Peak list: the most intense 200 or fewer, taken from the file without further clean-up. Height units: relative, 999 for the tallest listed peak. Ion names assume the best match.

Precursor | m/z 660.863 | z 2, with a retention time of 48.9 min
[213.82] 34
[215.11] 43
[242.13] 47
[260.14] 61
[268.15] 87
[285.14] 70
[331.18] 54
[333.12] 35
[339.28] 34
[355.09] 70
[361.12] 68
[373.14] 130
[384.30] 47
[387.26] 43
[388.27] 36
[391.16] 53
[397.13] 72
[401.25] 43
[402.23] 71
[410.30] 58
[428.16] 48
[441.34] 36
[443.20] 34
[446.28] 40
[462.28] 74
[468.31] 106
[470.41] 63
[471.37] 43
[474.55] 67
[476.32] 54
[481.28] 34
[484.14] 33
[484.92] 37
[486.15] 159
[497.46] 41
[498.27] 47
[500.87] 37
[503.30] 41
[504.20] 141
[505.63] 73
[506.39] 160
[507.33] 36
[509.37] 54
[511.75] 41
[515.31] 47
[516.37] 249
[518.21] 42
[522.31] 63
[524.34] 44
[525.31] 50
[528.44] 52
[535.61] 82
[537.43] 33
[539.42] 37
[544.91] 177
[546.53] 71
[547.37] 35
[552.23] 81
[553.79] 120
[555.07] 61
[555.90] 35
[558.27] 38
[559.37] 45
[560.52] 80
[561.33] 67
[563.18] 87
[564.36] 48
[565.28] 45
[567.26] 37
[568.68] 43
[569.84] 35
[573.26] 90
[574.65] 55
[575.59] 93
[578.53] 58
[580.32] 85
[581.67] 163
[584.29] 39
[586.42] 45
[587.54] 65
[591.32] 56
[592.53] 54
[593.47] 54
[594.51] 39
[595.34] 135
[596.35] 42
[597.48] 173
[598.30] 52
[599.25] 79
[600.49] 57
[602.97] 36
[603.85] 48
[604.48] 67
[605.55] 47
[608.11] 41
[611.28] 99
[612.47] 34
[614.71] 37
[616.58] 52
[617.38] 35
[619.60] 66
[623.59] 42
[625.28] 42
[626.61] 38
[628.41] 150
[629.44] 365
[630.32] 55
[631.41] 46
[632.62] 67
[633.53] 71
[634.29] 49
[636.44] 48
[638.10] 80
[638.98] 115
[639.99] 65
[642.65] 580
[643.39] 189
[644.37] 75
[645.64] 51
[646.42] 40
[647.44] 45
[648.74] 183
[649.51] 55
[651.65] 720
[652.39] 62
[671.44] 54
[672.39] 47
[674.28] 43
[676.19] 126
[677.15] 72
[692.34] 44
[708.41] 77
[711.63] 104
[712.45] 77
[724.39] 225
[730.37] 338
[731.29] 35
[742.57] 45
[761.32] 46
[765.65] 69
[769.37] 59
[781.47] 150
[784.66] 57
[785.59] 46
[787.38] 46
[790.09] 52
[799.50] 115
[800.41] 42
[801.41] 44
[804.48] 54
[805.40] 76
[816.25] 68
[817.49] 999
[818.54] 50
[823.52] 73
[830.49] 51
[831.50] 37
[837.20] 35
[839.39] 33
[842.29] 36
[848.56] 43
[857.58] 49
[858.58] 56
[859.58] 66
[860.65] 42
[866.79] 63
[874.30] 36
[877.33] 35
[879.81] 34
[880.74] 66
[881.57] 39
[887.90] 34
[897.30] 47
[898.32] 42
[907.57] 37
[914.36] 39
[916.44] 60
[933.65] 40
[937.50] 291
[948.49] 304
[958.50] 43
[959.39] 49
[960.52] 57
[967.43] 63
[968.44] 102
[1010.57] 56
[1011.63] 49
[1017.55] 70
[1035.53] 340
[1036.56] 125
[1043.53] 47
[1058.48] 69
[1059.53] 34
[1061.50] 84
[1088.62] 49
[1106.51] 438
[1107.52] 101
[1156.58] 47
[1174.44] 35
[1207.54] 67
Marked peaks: 260.14: y2, 331.18: y3, 402.23: y4, 516.37: y5, 629.44: y6, 730.37: y7, 801.41: y8, 948.49: y9, 1035.53: y10, 1106.51: y11, 553.79: y11++, 215.11: b2, 373.14: b4, 591.32: b6, 692.34: b7, 805.40: b8, 1061.50: b11, 1017.55: y10-H2O, 544.91: y11-H2O++, 268.15: b3-H2O, 573.26: b6-H2O, 674.28: b7-H2O, 787.38: b8-H2O, 1043.53: b11-H2O, 1156.58: b12-H2O, 651.65: precursor-H2O++, 630.32: y6 M+1, 731.29: y7 M+1, 1036.56: y10 M+1, 1107.52: y11 M+1
Interpretation: ITASM(ox)ATINAALK, confident, 99%
Mods: oxidation on M5
Theoretical neutral mass: 1319.7119 Da
Share of listed intensity explained: 27%

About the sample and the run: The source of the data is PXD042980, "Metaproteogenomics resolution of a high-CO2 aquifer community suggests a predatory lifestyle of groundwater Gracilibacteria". Proteolysis: trypsin. Spectra from LTQ Orbitrap Elite, fragmentation method CID. Fragment masses are of low resolution, good to about 0.5 m/z.